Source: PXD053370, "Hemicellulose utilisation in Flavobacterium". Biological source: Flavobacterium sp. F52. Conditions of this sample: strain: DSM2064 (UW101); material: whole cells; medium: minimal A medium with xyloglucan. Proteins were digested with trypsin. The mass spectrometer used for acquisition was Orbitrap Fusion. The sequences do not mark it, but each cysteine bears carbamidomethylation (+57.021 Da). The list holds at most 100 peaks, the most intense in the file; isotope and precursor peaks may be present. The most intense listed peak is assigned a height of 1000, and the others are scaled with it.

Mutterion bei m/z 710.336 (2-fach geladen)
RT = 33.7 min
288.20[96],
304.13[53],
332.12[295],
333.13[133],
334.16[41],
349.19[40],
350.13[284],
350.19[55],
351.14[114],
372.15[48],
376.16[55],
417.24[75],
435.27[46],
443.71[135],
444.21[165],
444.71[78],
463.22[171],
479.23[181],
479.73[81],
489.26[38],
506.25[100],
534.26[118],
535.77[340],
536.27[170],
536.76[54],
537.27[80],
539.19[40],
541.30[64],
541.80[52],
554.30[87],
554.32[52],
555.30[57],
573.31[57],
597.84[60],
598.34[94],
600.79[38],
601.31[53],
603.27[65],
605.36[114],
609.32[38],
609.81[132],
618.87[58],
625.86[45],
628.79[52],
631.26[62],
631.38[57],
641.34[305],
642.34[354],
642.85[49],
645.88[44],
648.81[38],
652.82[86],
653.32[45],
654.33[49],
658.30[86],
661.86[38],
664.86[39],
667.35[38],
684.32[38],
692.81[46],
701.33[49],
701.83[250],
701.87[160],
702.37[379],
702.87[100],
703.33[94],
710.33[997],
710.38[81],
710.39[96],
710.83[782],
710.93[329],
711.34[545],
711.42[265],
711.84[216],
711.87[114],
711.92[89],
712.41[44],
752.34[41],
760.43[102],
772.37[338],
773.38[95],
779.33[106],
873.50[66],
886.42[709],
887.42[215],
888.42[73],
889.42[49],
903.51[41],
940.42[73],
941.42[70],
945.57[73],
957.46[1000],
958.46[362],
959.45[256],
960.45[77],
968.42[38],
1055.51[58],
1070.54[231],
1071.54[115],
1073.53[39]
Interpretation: DSFLANMSHEIR
ID confidence: very strong
Alternative assignments: n/a
Mods: none
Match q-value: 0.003
Neutral mass: 1418.657 Da
Fragment matches: 288.20 -> y2+; 332.12 -> b3-H2O+; 333.13 -> b3-H2O+ M+1; 350.13 -> b3+; 351.14 -> b3+ M+1; 417.24 -> y3+; 443.71 -> y7++; 463.22 -> b4+; 479.23 -> y8++; 479.73 -> y8++ M+1; 534.26 -> b5+; 535.77 -> y9++; 536.27 -> y9++ M+1; 554.30 -> y4+; 555.30 -> y4+ M+1; 600.79 -> y10-NH3++; 609.32 -> y10++; 631.26 -> b6-NH3+; 641.34 -> y5+; 652.82 -> y11++; 653.32 -> y11++ M+1; 701.33 -> precursor-H2O++; 701.83 -> precursor-NH3++; 710.33 -> precursor++; 710.83 -> precursor++ M+1; 711.34 -> precursor++ M+2; 711.84 -> precursor++ M+3; 772.37 -> y6+; 773.38 -> y6+ M+1; 779.33 -> b7+; 886.42 -> y7+; 887.42 -> y7+ M+1; 888.42 -> y7+ M+2; 889.42 -> y7+ M+3; 940.42 -> y8-NH3+; 941.42 -> y8-NH3+ M+1; 957.46 -> y8+; 958.46 -> y8+ M+1; 1070.54 -> y9+; 1071.54 -> y9+ M+1